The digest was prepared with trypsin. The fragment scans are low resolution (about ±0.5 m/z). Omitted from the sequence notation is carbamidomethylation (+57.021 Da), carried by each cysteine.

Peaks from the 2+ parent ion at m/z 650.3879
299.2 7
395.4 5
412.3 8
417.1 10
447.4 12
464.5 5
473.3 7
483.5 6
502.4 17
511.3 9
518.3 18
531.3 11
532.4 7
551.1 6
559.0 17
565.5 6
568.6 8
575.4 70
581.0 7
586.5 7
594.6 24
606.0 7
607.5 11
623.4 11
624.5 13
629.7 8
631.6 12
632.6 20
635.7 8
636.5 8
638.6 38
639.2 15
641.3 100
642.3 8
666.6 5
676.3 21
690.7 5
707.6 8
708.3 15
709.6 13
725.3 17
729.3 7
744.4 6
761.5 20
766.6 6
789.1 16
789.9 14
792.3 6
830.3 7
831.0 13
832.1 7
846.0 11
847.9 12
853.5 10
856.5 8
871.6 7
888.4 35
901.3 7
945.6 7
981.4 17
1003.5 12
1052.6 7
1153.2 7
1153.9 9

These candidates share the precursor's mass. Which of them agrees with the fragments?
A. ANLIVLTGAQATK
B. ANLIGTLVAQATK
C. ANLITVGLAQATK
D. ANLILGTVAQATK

Answer: A
How many b and y ions match? 16 for A, 10 for B, 10 for C and 9 for D.

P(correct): 99%
Marked peaks: y4+ (447.4), y5+ (518.3), y6+ (575.4), y7+ (676.3), y9+ (888.4), b3+ (299.2), b4+ (412.3), b5+ (511.3), b6+ (624.5), b7+ (725.3), b9+ (853.5), b10+ (981.4), b11+ (1052.6), b7-NH3+ (708.3), precursor-H2O++ (641.3)